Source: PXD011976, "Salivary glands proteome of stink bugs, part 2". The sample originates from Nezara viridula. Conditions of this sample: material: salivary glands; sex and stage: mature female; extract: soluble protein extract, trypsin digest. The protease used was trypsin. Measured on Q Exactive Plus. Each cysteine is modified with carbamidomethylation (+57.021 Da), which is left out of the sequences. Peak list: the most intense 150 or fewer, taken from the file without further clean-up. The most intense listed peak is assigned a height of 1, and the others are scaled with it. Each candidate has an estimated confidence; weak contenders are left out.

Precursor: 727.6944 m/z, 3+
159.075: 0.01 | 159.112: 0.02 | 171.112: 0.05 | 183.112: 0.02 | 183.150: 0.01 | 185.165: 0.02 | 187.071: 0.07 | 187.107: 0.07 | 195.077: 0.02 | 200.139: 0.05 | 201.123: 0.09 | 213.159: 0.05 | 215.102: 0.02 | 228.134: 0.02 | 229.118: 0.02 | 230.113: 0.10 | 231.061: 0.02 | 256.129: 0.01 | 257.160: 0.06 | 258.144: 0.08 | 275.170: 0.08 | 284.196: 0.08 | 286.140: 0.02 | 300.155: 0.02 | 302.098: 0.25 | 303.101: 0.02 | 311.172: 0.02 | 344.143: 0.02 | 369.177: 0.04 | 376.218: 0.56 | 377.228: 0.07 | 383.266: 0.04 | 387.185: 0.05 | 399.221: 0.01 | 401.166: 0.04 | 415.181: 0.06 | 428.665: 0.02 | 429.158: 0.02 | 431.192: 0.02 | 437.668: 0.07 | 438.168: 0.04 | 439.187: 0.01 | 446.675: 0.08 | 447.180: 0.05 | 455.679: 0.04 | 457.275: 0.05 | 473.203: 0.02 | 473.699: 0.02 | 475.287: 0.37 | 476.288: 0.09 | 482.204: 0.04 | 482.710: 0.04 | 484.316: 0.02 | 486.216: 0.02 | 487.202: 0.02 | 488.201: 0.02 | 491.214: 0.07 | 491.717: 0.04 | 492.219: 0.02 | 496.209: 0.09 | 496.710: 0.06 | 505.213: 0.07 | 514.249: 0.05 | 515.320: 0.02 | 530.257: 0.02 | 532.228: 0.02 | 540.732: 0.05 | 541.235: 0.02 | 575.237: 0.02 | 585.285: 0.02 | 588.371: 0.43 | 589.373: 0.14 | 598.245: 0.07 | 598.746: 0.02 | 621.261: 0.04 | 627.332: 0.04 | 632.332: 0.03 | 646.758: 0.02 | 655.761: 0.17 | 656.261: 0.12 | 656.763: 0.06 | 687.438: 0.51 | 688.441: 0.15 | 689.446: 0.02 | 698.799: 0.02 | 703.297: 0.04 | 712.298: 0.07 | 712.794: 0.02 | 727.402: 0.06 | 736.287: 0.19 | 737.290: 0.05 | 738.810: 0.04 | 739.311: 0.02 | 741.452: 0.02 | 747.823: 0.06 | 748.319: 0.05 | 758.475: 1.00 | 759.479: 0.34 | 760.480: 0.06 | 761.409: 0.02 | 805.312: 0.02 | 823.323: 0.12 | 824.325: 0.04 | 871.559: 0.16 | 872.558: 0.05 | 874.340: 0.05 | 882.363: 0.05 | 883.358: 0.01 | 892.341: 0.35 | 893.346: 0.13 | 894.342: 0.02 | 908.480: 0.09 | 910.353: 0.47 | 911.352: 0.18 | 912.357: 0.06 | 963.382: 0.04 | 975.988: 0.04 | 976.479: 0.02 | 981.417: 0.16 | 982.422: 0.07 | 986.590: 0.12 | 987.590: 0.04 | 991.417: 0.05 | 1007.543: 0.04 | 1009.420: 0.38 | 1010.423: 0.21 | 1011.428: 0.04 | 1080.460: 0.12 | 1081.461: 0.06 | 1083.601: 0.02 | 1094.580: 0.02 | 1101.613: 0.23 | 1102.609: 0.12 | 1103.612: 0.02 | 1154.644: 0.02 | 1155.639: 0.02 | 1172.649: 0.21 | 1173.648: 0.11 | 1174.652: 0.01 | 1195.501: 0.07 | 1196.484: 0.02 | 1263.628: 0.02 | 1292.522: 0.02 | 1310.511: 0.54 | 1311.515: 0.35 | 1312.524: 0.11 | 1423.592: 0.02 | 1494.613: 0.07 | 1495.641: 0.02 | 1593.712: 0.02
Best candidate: GYRDEDSSVADDIAVLVTQK [99%]
Modified residues: none; Formula: C92H149N25O36; Backbone bonds with an ion: 14 of 19; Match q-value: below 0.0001; Protein: Peptidase S1 domain-containing protein (NEZAVI_LOCUS10084, A0A9P0HFL5); Location: 108-127; Precursor neutral mass: 2180.061 Da; Stretches of unproven order: G1-E5, Q19-K20
Fragment matches:
275.17  y2 +QK
376.22  y3 +T
475.29  y4 +V
588.37  y5 +L
687.44  y6 +V
758.48  y7 +A
871.56  y8 +I
986.59  y9 +D
1101.61  y10 +D
1172.65  y11 +A
621.26  b5
736.29  b6 +D
823.32  b7 +S
910.35  b8 +S
455.68  b8++
1009.42  b9 +V
505.21  b9++
1080.46  b10 +A
540.73  b10++
598.25  b11++ +D
1310.51  b12 +D
655.76  b12++
1423.59  b13 +I
712.30  b13++
747.82  b14++ +A
1593.71  b15 +V
257.16  y2-H2O
258.14  y2-NH3
457.28  y4-H2O
741.45  y7-NH3
1083.60  y10-H2O
1154.64  y11-H2O
805.31  b7-H2O
892.34  b8-H2O
446.68  b8-H2O++
991.42  b9-H2O
496.21  b9-H2O++
646.76  b12-H2O++
703.30  b13-H2O++
738.81  b14-H2O++
159.08  int. AD-CO
159.11  int. SV-CO
171.11  int. VA
183.11  int. VT-H2O
185.17  int. VL-CO
187.07  int. AD
187.11  int. SV
201.12  int. VT
213.16  int. VL
229.12  int. DI
230.11  int. TQ
231.06  int. DD
284.20  int. IAV
286.14  int. VAD
300.16  int. DIA
302.10  int. ADD
344.14  int. DDI
383.27  int. AVLV
399.22  int. DIAV
401.17  int. VADD
415.18  int. ADDI
303.10  int. ADD M+1
447.18  b8-H2O++ M+1
476.29  y4 M+1
496.71  b9-H2O++ M+1
541.24  b10++ M+1
589.37  y5 M+1
598.75  b11++ M+1
656.26  b12++ M+1
656.76  b12++ M+2
688.44  y6 M+1
689.45  y6 M+2
712.79  b13++ M+1
737.29  b6 M+1
739.31  b14-H2O++ M+1
748.32  b14++ M+1
759.48  y7 M+1
760.48  y7 M+2
824.33  b7 M+1
872.56  y8 M+1
893.35  b8-H2O M+1
894.34  b8-H2O M+2
911.35  b8 M+1
912.36  b8 M+2
987.59  y9 M+1
1010.42  b9 M+1
1011.43  b9 M+2
1081.46  b10 M+1
1102.61  y10 M+1
1103.61  y10 M+2
1155.64  y11-H2O M+1
1173.65  y11 M+1
1174.65  y11 M+2
1311.52  b12 M+1
1312.52  b12 M+2